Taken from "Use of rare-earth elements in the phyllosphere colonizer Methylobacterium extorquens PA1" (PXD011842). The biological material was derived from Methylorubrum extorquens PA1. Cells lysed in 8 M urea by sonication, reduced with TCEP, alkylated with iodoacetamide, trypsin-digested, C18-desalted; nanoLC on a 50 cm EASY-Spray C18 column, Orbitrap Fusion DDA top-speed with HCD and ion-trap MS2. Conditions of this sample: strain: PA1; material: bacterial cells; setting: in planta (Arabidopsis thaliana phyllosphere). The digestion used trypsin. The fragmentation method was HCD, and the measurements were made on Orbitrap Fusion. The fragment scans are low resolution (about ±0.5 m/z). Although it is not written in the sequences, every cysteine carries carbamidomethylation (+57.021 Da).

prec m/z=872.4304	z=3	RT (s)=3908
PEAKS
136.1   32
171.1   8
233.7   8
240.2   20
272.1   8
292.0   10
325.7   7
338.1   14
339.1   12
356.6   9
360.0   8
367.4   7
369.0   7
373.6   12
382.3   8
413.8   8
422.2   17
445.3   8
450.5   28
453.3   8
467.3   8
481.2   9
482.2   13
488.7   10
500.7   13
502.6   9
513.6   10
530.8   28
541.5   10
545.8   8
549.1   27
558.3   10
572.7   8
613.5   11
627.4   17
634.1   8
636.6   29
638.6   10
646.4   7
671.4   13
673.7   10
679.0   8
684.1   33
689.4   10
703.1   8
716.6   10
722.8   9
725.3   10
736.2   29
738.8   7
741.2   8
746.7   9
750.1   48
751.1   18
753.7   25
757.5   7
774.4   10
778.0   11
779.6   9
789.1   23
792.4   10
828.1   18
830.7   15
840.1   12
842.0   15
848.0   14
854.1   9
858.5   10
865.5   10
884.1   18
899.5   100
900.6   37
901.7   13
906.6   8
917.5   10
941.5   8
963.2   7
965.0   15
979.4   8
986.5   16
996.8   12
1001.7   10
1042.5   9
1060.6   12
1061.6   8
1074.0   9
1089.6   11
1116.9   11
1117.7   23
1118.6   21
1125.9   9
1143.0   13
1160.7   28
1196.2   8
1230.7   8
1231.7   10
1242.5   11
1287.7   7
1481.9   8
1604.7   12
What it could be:
* RIGEETACSLPGIACTPGPVTCLR	0.99
Mass error: +1.1 ppm | Explained intensity: 29% | Backbone bonds with an ion: 7 of 23 | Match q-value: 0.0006 | Measured neutral mass: 2614.269 Da | Order not shown by the fragments: R1-A7, S9-L10, P11-G12, C15-T16, P17-R24
Identified fragments:
450.5 y8 2+ or b8-H2O 2+
627.4 b12-H2O 2+
636.6 b12 2+
684.1 b13-H2O 2+
750.1 y14 2+
757.5 b7
899.5 y8
900.6 y8 M+1
917.5 b8
986.5 b9-H2O
1089.6 a10
1117.7 b10
1160.7 y10
1231.7 y11
1481.9 y14-NH3